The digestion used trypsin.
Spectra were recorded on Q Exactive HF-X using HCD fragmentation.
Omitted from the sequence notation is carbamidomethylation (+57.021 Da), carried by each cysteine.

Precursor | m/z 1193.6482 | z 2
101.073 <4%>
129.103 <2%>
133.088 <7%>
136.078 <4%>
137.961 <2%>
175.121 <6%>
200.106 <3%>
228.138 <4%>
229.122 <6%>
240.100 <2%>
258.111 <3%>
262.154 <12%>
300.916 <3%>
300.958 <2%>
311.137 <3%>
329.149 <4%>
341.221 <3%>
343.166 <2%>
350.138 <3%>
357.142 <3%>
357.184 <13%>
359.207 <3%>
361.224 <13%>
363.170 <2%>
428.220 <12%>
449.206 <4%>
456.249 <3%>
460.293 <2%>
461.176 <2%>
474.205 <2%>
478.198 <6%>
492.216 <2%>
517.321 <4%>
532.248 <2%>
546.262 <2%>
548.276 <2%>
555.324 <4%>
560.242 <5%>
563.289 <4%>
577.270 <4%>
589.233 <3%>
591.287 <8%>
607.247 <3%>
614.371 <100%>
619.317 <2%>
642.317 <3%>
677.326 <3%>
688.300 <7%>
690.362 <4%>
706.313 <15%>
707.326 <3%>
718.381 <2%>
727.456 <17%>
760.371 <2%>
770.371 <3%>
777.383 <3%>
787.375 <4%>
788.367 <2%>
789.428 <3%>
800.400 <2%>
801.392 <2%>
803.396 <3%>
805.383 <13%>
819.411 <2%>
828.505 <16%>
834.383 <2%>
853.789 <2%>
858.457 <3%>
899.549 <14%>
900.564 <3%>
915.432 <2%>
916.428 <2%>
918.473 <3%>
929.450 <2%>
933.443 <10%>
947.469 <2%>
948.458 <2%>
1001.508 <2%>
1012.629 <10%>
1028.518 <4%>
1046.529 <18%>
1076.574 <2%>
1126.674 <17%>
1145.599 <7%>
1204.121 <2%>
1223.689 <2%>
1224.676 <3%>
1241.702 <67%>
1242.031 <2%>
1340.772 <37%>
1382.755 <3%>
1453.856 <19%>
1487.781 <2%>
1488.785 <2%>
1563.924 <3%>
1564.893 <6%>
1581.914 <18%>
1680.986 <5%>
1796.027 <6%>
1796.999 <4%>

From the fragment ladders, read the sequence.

Given a precursor m/z of 1193.6482 and a charge of 2+, the neutral mass equals 2385.282 Da.

y-ion ladder, read starting at the C-terminus, from H2O plus a proton (19.018):
y1 175.121: +156.103 = R
y2 262.154: +87.033 = S
y3 361.224: +99.070 = V
y4 460.293: +99.069 = V
y5 517.321: +57.028 = G
y6 614.371: +97.050 = P
y7 727.456: +113.085 = L/I
y8 828.505: +101.049 = T
y9 899.549: +71.044 = A
y10 1012.629: +113.080 = L/I
y11 1126.674: +114.045 = N
y12 1241.702: +115.028 = a gap consistent with D
y13 1340.772: +99.070 = V
y14 1453.856: +113.084 = L/I
y15 1581.914: +128.058 = Q
y16 1680.986: +99.072 = V
y17 1796.027: +115.041 = D
From the final y ion to the whole peptide (MH+): 590.26 = a gap that this step does not resolve

b series, N-terminal end first, starting from the mass of a proton (1.007):
b2 229.122: +228.115 = perhaps D + L/I, or E + V (order unknown)
b3 357.184: +128.062 = Q
b4 428.220: +71.036 = A
b5 591.287: +163.067 = Y
b6 706.313: +115.026 = D
b7 805.383: +99.070 = V
b8 933.443: +128.060 = Q
b9 1046.529: +113.086 = L/I
b10 1145.599: +99.070 = V

What the steps support is [228.115 Da]QAYDVQLV[115.028 Da]NLATLPGVVSR; they leave the rest open. Mass does not tell L from I, so L stands for either.

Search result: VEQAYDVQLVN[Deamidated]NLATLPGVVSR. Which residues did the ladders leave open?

228.115 Da is VE, whose residues add up to 228.111.
115.028 Da is N[Deamidated], whose residues add up to 115.027.
The peptide's calculated mass is 2385.254 Da.

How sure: 98%
Peak identities: 175.121 = y1, 262.154 = y2, 361.224 = y3, 460.293 = y4, 517.321 = y5, 614.371 = y6, 727.456 = y7, 828.505 = y8, 899.549 = y9, 1012.629 = y10, 1126.674 = y11, 1241.702 = y12, 1340.772 = y13, 1453.856 = y14, 1581.914 = y15, 1680.986 = y16, 1796.027 = y17, 229.122 = b2, 357.184 = b3, 428.220 = b4, 591.287 = b5, 706.313 = b6, 805.383 = b7, 933.443 = b8, 1046.529 = b9, 1145.599 = b10, 555.324 = y11-NH3^2+, 1223.689 = y12-H2O, 1224.676 = y12-NH3, 1564.893 = y15-NH3, 688.300 = b6-H2O, 787.375 = b7-H2O, 915.432 = b8-H2O, 1028.518 = b9-H2O, 563.289 = a5, 777.383 = a7, 200.106 = int(QA), 228.138 = int(VQ), 240.100 = int(EQ-H2O), 258.111 = int(EQ), 311.137 = int(EQA-H2O), 329.149 = int(EQA), 341.221 = int(VQL), 343.166 = int(DVQ), 350.138 = int(AYD), 363.170 = int(QAY), 449.206 = int(AYDV), 456.249 = int(DVQL), 478.198 = int(QAYD), 492.216 = int(EQAY), 101.073 = imm(Q), 136.078 = imm(Y)